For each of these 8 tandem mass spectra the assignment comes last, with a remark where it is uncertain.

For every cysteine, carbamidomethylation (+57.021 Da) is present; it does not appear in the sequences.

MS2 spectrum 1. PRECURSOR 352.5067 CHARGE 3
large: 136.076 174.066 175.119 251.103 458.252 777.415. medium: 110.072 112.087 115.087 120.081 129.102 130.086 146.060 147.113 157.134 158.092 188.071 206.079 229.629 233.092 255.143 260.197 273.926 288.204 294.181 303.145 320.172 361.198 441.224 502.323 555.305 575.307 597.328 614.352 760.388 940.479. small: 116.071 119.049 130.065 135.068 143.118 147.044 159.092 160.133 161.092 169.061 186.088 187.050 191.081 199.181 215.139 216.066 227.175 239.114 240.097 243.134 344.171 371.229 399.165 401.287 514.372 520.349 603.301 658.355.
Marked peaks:
mz,ion
112.087,imm. R-NH3
136.076,imm. Y
158.092,y1-NH3
159.092,imm. W
175.119,y1
229.629,y3 2+
251.103,a2
320.172,int. YR
344.171,y2-NH3
361.198,y2
441.224,y3-NH3
458.252,y3
597.328,y4-NH3
603.301,int. YRPW
614.352,y4
760.388,y5-NH3
777.415,y5
940.479,y6
Hits:
1. DYYRPWR - very high
Modified residues: none
Molecular formula: C50H66N14O12

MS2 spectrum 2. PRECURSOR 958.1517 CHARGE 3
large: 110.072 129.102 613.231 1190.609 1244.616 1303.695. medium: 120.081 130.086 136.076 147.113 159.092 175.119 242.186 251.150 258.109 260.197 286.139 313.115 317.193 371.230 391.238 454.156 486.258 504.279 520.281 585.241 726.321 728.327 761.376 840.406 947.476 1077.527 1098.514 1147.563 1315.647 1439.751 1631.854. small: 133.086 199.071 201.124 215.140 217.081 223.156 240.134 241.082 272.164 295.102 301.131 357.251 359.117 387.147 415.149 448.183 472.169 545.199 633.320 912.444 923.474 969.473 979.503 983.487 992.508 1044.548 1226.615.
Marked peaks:
mz,ion
129.102,y1-H2O
130.086,y1-NH3
147.113,y1
159.092,imm. W
242.186,b2
260.197,y2
371.230,b3
391.238,y3
486.258,b4
520.281,y4
983.487,b17-NH3 2+
Hits:
1. LKEDNWEIVDASRPIDTIQEEMLK - high
Modified residues: none
Molecular formula: C125H202N32O43S

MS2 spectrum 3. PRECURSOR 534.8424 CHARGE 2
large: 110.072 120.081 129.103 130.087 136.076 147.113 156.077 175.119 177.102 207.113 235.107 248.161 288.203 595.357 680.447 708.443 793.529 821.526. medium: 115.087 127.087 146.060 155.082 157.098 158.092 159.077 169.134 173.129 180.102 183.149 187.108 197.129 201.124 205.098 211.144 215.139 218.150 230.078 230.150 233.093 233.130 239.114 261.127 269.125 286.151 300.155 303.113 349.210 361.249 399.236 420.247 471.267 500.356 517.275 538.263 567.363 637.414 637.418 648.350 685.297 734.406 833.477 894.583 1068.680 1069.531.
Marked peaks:
mz,ion
129.103,y1-H2O
130.087,y1-NH3
147.113,y1
230.150,y2-H2O
248.161,y2
269.125,b2-NH3
286.151,b2
361.249,y3
399.236,b3
567.363,a5
595.357,b5
680.447,a6
708.443,b6
793.529,a7
821.526,b7
1068.680,prec
Hits:
1. ERIPVILTK - high
Modified residues: none
Molecular formula: C49H89N13O13

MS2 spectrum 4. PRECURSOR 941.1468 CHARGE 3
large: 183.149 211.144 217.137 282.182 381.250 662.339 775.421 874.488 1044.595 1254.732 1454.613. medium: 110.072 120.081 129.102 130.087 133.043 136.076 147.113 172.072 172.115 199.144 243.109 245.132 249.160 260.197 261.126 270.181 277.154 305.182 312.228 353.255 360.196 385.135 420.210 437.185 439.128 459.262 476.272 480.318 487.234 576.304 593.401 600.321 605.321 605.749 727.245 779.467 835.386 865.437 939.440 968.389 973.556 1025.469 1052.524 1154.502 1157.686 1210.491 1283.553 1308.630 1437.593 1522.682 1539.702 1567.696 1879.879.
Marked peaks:
mz,ion
110.072,imm. H
129.102,y1-H2O
130.087,y1-NH3
133.043,imm. C(cam)
147.113,y1
172.072,int. NG
183.149,int. IP-CO
199.144,int. VV
211.144,int. IP
217.137,a2
243.109,int. NQ
245.132,b2
260.197,y2
270.181,int. AVV
282.182,int. PLA
312.228,int. VVL
381.250,int. GIPL
476.272,y4
480.318,int. PLAVV
487.234,b4
593.401,int. PLAVVL
600.321,b5
605.321,y5
662.339,y6
775.421,y7
865.437,b7
874.488,y8
973.556,y9
1025.469,b8
1044.595,y10
1154.502,b9
1157.686,y11
1254.732,y12
1283.553,b10
1437.593,b12-NH3
1454.613,b12
1539.702,a13
1567.696,b13
Hits:
1. MLNQLQHCEENGIPLAVVLGESELK - very high
Modified residues: only the fixed ones
Molecular formula: C121H201N33O40S2

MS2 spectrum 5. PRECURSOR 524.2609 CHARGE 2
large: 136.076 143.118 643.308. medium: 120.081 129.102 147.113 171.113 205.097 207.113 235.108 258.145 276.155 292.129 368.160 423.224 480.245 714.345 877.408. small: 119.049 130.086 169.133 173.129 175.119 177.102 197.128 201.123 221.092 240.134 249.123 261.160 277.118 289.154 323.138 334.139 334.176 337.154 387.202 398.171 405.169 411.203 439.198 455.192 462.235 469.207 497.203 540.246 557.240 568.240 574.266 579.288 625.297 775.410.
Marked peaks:
mz,ion
120.081,imm. F
129.102,y1-H2O
130.086,y1-NH3
136.076,imm. Y
143.118,a2
147.113,y1
171.113,b2
177.102,int. GF-CO
205.097,int. GF
207.113,int. YA-CO
221.092,int. YG
235.108,int. YA
249.123,int. FE-CO
258.145,y2-H2O
276.155,y2
277.118,int. FE
292.129,int. AYG
334.139,int. GFE
334.176,b3
368.160,int. YGF
387.202,b4-H2O
398.171,int. YAY
423.224,y3
439.198,int. AYGF
455.192,int. YAYG
462.235,y4-H2O
480.245,y4
497.203,int. YGFE
625.297,b6
643.308,y5
714.345,y6
877.408,y7
Hits:
1. GIYAYGFEK - high
Modified residues: none
Molecular formula: C51H70N10O14

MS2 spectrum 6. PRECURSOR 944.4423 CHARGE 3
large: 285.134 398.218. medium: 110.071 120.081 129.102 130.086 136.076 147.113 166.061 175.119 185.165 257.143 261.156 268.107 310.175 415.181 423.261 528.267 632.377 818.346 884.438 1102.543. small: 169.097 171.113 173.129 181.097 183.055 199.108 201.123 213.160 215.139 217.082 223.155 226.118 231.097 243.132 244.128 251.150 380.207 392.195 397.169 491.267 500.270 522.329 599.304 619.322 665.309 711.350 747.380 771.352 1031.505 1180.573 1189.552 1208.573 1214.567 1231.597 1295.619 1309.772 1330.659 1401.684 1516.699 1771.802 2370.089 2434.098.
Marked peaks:
mz,ion
110.071,imm. H
120.081,imm. F
129.102,y1-H2O
130.086,y1-NH3
147.113,y1
171.113,int. AV
181.097,int. PT-H2O
199.108,int. PT
215.139,int. EL-CO
217.082,int. SE
223.155,int. HI-CO
243.132,int. EL
244.128,y2-NH3
251.150,int. HI
261.156,y2
285.134,b2
380.207,b3-H2O
392.195,y3
398.218,b3
415.181,int. PTSE
491.267,y4
528.267,int. PTSEL
599.304,int. PTSELA
619.322,y5
747.380,y6
884.438,y7
1031.505,y8
1102.543,y9
1214.567,y10-NH3
1231.597,y10
1330.659,y11
1401.684,y12
1771.802,y16-CH4SO
2370.089,y22-CH4SO
2434.098,y22
Hits:
1. FHIPTSELAGDM[Oxidation]DAVEAFHQQVMNK - very high
Modified residues: oxidation on M12
Molecular formula: C123H187N33O40S2

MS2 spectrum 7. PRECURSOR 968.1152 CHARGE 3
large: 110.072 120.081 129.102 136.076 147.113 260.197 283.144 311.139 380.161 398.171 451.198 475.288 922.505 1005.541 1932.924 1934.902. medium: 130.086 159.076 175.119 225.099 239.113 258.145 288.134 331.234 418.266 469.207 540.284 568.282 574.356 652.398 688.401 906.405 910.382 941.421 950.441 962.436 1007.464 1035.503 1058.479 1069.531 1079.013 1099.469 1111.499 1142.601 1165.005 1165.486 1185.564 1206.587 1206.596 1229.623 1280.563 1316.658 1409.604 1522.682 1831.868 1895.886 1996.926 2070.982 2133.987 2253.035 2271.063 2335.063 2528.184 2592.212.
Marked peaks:
mz,ion
110.072,imm. H
120.081,imm. F
129.102,y1-H2O
130.086,y1-NH3
136.076,imm. Y
147.113,y1
159.076,int. SA
225.099,int. SH
239.113,int. HT
258.145,int. SAV
260.197,y2
283.144,a2
311.139,b2
331.234,y3
380.161,b3-H2O
398.171,b3
418.266,y4
451.198,b4-H2O
469.207,b4
475.288,y5
540.284,a5
568.282,b5
574.356,y6
688.401,y7
906.405,b8
922.505,y9
962.436,prec-NH3 3+
1005.541,y10-CH4SO
1007.464,b9
1058.479,y20-H2O 2+
1069.531,y10
1099.469,b20-NH3 2+
1142.601,y11-CH4SO
1165.005,b21 2+
1206.596,y11
1229.623,y12-CH4SO
1280.563,b12
1316.658,y13-CH4SO
1409.604,b13
1522.682,b14
1895.886,y18
1932.924,y19-CH4SO
1996.926,y19
2133.987,y20
2271.063,y22-CH4SO
2335.063,y22
2592.212,y25
Hits:
1. YFSAVNSHTSGEELSSHM[Oxidation]SFNVGSALK - very high
Modified residues: oxidation on M18
Molecular formula: C125H188N34O44S

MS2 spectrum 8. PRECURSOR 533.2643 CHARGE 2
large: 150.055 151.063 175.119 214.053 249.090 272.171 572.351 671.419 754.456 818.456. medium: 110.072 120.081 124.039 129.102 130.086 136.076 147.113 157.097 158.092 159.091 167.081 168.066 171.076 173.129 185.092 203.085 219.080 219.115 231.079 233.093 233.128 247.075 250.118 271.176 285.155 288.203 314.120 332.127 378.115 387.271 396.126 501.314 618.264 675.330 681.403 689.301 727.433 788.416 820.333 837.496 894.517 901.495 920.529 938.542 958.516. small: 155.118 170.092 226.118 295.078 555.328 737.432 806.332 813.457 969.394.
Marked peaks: none
Hits: not identified

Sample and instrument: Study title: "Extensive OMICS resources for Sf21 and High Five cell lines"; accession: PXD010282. Organisms in this study: Spodoptera frugiperda and Trichoplusia ni. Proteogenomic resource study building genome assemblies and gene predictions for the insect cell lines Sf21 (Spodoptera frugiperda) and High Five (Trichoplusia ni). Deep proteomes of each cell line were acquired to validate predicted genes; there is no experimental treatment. Proteins were digested with trypsin. Fragments with a clear isotope pattern were recalculated as singly charged ions.